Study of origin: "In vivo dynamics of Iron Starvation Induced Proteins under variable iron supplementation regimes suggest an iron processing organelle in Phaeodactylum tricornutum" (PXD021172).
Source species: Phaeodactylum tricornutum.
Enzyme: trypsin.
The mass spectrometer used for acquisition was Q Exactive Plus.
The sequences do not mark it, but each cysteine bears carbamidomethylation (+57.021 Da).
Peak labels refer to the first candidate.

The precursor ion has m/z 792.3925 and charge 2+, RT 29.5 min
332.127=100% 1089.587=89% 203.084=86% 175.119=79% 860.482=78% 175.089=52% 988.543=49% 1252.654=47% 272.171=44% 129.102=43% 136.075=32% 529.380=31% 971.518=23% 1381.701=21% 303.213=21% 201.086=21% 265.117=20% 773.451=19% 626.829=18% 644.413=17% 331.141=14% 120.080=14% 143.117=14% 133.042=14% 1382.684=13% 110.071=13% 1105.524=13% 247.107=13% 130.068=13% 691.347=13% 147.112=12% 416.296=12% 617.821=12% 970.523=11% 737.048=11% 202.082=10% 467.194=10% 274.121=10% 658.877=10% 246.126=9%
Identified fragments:
b3 332.127
y9 1089.587
b2 203.084
y1 175.119
y7 860.482
a2 175.089
y8 988.543
y10 1252.654
imm Y 136.075
y4 529.380
y8-NH3 971.518
y11 1381.701
y2 303.213
internal-AE 201.086
internal-YT 265.117
y6 773.451
y10²⁺ 626.829
y5 644.413
internal-YT-H2O 247.107
y11²⁺ 691.347
y3 416.296
y10-H2O²⁺ 617.821
y8-H2O 970.523
Sequence: MAEYTQSEDIIKR
Assignment confidence: 99%
Other candidates: none found
Molecular formula: C67H110N18O24S | Calculated monoisotopic mass: 1582.7661 Da | Bonds covered: 11 of 12 | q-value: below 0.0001 | Protein: Transketolase (PTTT1_LOCUS46362, A0A8J9SVE5) | Residues: 211-223 | Observed mass: 1582.770 Da